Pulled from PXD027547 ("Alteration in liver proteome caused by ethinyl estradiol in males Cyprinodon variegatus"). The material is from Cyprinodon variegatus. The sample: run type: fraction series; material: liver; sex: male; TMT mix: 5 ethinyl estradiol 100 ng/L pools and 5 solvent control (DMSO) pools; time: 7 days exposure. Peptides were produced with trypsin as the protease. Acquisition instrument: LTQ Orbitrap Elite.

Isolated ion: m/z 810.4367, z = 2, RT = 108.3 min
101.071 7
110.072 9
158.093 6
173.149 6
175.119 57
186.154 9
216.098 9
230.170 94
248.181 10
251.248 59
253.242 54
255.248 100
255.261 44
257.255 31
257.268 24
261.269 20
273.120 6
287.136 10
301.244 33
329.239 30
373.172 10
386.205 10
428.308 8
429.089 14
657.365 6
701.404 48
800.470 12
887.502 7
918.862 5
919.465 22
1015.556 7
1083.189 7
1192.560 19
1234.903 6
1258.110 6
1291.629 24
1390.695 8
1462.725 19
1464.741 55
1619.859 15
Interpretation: (+229.16)-VVGTDVSQAMIDR (prob. 0.99)
Modifications: a TMT 6/10/11-plex tag on the N-terminus | Mass error: +2.3 ppm | Matched intensity: 46% | Backbone bonds with an ion: 7 of 12 | Residues whose order the peaks leave open: G3-D5, A9-D12
Explained peaks: 230.170 = whole tag | 175.119 = y1 | 701.404 = b5 | 301.244 = a1 | 329.239 = b1 | 1291.629 = y12 | 919.465 = y8 | 1192.560 = y11 | 1619.859 = prec | 800.470 = b6 | 386.205 = y3-17 | 287.136 = SQA internal | 373.172 = VGTD internal | 428.308 = b2 | 1015.556 = b8 | 101.071 = imm Q | 887.502 = b7 | 273.120 = y2-17 | 158.093 = y1-17